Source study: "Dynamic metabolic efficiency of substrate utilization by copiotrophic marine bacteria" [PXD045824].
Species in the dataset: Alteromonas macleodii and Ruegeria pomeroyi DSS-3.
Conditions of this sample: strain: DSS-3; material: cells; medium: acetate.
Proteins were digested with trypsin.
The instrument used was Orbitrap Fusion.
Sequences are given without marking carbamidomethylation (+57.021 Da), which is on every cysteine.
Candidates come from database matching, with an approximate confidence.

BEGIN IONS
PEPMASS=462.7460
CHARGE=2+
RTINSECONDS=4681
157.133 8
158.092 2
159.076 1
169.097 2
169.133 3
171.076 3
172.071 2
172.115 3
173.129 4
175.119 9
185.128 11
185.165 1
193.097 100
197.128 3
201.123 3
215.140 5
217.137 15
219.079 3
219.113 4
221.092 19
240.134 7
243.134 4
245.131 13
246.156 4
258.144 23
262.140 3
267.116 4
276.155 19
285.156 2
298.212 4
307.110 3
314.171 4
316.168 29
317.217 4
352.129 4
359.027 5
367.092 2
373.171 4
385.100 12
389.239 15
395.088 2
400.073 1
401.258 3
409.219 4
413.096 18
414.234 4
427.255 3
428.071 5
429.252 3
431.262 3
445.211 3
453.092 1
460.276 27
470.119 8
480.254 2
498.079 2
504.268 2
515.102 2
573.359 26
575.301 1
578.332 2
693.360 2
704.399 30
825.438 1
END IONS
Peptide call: GYMLAIEK
Conf.: almost certain
Molecular formula: C42H69N9O12S | Mass error: -1.3 ppm | Share of listed intensity explained: 69% | Backbone bonds with an ion: 5 of 7 | From protein: OmpR/PhoB-type domain-containing protein (SPO3454, Q5LMV8) | Observed mass: 923.477 Da
Explained peaks: 276.155 [y(2)]; 389.239 [y(3)]; 460.276 [y(4)]; 573.359 [y(5)]; 704.399 [y(6)]; 221.092 [b(2)]; 352.129 [b(3)]; 258.144 [y(2)-H2O]; 193.097 [a(2)]; 157.133 [internal LA-CO]; 185.128 [internal LA]; 215.140 [internal IE-CO]; 217.137 [internal ML-CO]; 243.134 [internal IE]; 245.131 [internal ML]; 298.212 [internal LAI]; 314.171 [internal AIE]; 316.168 [internal MLA]; 427.255 [internal LAIE]; 429.252 [internal MLAI]